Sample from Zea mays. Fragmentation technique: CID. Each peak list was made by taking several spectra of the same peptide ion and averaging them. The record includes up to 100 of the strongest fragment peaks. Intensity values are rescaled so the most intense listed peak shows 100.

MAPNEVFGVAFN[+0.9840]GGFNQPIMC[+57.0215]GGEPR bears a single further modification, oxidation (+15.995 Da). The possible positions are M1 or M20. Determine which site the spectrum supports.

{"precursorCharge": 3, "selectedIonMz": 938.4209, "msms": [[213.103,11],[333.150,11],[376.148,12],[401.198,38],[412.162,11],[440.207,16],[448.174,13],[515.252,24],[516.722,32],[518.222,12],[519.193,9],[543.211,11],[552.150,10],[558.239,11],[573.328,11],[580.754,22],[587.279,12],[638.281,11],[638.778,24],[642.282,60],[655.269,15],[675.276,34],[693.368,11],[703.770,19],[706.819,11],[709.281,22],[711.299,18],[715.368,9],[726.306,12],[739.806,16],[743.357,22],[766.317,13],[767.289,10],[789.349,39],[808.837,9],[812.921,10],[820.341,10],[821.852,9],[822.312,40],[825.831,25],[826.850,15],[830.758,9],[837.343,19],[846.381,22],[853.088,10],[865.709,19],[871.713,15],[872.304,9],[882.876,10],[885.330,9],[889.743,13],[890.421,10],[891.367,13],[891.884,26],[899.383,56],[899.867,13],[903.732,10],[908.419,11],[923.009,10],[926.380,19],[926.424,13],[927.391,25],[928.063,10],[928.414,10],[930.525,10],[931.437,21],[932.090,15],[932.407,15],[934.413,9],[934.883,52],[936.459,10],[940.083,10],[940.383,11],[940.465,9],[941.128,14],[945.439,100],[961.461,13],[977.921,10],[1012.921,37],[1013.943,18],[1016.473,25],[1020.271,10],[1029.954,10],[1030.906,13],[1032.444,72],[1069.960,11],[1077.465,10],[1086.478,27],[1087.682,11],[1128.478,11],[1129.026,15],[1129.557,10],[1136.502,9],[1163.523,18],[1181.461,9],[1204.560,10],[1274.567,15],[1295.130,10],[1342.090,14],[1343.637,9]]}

The modification is placed on M20, which gives MAPNEVFGVAFN[+0.9840]GGFNQPIM[+15.9949]C[+57.0215]GGEPR. Evidence: b6 at 642.282, y16^2 at 899.383 and b9 at 945.439. Fits M20. Does not fit M1.

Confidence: 95%
Annotation:
- 401.20: y3
- 440.21: y4-H2O
- 515.25: y5
- 516.72: y9^2
- 543.21: b5
- 580.75: y10^2
- 587.28: int PNEVF
- 642.28: b6
- 675.28: y6
- 711.30: y12^2
- 739.81: y13^2
- 789.35: b7
- 822.31: y7
- 825.83: y15^2
- 846.38: b8
- 899.38: y16^2
- 926.38: y17-NH3^2
- 927.39: b9-H2O
- 928.41: b9-NH3
- 932.41: precursor-H2O^3
- 934.88: y17^2
- 945.44: b9
- 1012.92: y19^2
- 1016.47: b10
- 1032.44: y9
- 1077.47: y20-H2O^2
- 1086.48: y20^2
- 1163.52: b11
- 1274.57: y11